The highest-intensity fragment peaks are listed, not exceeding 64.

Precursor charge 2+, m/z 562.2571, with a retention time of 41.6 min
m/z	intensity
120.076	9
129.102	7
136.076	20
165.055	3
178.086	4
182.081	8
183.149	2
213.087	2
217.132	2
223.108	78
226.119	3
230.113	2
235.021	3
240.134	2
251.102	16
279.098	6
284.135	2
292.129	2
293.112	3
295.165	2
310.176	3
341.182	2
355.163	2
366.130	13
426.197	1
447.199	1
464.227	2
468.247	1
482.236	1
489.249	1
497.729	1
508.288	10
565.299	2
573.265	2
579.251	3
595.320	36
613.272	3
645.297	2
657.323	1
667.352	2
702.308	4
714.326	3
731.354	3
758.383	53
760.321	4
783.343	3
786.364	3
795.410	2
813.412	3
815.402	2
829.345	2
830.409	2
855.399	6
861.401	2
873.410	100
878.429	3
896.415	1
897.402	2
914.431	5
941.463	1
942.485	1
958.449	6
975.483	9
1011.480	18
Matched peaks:
295.165: y2+
508.288: y4+
595.320: y5+
758.383: y6+
873.410: y7+
251.102: b2+
366.130: b3+
829.345: b7+
855.399: y7-H2O+
223.108: a2+
279.098: internal YD
464.227: internal YSGR
136.076: imm(Y)
Suggested sequence: SYDYSGRYL 0.99
Explained intensity: 68% | From protein: Histone-lysine N-methyltransferase SETMAR (SETMAR, Q53H47) | Position in protein: 259-267 | Residues whose order the peaks leave open: S1-Y2, G6-R7, Y8-L9
Probably mixed in: LPQEAFEKY, 2+, precursor 562.78. Ions: y1+ 182.081, y2+ 310.176, b4+ 468.247, y5+ 657.323, y6+ 786.364, y7+ 914.431, y8+ 1011.480

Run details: The sample comes from Homo sapiens. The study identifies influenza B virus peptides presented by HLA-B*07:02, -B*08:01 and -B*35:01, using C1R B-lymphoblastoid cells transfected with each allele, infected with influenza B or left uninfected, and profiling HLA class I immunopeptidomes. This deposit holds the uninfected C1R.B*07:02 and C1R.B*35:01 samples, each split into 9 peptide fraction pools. Digestion: none; peptides measured without protease treatment. The mass spectrometer used for acquisition was Q Exactive.